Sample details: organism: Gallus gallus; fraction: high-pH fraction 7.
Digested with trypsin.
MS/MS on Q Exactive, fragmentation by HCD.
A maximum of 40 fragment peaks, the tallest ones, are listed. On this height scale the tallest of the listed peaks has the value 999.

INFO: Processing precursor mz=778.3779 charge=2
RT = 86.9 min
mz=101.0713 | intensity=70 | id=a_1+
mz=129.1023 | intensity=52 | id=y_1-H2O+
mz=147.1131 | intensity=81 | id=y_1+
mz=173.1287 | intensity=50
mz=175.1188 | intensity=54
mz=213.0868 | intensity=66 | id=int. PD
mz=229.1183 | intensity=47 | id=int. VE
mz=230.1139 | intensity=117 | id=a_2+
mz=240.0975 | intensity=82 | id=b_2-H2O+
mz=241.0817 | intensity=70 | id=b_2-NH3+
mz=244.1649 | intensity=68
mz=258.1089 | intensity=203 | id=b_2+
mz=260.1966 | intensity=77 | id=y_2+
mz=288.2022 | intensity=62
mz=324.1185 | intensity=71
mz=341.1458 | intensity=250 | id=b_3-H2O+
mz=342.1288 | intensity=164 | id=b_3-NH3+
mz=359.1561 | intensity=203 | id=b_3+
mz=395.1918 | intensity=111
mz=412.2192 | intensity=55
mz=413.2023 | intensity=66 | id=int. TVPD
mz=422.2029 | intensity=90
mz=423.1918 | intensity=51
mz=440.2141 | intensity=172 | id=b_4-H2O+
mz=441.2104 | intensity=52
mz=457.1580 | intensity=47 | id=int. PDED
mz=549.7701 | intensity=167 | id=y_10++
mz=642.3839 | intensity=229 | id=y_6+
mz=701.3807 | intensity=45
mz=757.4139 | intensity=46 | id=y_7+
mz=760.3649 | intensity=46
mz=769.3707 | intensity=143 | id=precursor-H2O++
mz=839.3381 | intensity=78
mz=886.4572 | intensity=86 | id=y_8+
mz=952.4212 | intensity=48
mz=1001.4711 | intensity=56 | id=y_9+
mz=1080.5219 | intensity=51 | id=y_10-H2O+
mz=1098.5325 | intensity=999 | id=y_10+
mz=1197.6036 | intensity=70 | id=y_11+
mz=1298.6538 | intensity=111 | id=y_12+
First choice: QETVPDEDGPVELK
Assignment confidence: 99%
Competing matches: none in contention
Modified residues: none; Formula: C66H106N16O27; Cleavages seen: 9 of 13; Residues the ladder does not order: Q1-E2, G9-E12